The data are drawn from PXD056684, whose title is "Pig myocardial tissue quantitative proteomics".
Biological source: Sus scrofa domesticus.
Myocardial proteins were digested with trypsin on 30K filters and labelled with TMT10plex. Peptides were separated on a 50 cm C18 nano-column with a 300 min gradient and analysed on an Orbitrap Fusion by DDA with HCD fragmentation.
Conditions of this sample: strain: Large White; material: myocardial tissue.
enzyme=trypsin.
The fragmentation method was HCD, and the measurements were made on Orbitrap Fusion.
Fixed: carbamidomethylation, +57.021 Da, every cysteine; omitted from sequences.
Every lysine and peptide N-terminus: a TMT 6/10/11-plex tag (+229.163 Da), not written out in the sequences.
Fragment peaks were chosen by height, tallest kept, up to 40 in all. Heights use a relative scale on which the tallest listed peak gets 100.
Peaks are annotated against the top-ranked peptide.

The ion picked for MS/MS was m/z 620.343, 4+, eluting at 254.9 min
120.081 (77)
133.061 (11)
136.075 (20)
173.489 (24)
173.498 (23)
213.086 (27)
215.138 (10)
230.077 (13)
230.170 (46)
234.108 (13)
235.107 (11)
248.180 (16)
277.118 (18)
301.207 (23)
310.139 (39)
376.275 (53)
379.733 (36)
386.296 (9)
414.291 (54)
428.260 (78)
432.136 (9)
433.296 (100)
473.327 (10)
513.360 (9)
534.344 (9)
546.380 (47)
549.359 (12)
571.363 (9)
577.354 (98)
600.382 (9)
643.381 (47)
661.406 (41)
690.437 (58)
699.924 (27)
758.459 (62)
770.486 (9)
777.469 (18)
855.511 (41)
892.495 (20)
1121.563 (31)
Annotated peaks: 120.081 = Imm-F, 136.075 = Imm-Y, 213.086 = PD internal, 230.077 = DN internal, 230.170 = tag ion, 277.118 = FE internal, 301.207 = b1, 310.139 = PPD internal, 376.275 = y1, 379.733 = y5^2, 386.296 = a2, 414.291 = b2, 428.260 = y6^2, 432.136 = SDND internal, 433.296 = y2, 546.380 = y3, 549.359 = a3, 577.354 = b3, 661.406 = y4, 690.437 = b4, 758.459 = y5, 777.469 = b5, 855.511 = y6, 892.495 = b6, 1121.563 = b8
Suggested sequence: ALYLSDNDFEILPPDIGK
Chance of being right: 0.99
Also possible: none
Theoretical neutral mass: 2477.3459 Da
Cleavages seen: 13 of 17
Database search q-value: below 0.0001